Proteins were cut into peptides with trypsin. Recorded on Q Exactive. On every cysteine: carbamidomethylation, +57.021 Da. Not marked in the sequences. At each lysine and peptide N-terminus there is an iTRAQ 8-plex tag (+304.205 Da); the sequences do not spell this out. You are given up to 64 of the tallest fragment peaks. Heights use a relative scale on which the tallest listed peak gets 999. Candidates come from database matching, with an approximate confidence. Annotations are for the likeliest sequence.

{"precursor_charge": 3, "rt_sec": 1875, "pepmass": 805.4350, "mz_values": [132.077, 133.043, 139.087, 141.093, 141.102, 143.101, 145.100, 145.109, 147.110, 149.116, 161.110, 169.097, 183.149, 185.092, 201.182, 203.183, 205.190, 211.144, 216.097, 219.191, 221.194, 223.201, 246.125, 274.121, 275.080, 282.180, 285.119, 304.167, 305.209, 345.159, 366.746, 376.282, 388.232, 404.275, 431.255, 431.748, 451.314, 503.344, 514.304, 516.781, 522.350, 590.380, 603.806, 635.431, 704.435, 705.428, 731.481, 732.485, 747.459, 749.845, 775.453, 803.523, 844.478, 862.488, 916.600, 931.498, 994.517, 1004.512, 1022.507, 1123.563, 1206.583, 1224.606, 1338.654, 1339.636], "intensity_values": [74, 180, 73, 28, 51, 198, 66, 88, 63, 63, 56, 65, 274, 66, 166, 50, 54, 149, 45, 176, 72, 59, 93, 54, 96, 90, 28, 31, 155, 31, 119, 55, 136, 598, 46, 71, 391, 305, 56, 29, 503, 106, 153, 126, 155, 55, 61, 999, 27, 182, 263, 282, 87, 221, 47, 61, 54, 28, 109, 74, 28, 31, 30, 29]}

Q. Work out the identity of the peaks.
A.
y1 451.31
y2 522.35
y3 635.43
y4 732.49
y4^2 366.75
y5 803.52
y6 916.60
b1 404.28
b2 503.34
b3 590.38
b5 775.45
b6 862.49
b7 1022.51
b8 1123.56
b9 1224.61
b10 1338.65
b6-H2O 844.48
b7-H2O 1004.51
b9-H2O 1206.58
a1 376.28
a5 747.46
a7 994.52
internal AP-CO 141.10
internal AP 169.10
internal PL-CO 183.15
internal PL 211.14
internal TN 216.10
internal CL-CO 246.13
internal CL 274.12
internal NC 275.08
internal LAP 282.18
Imm-C(cam) 133.04
cleaved tag 305.21

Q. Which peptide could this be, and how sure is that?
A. {"VVSNASCTTNCLAPLAK": "near certain"}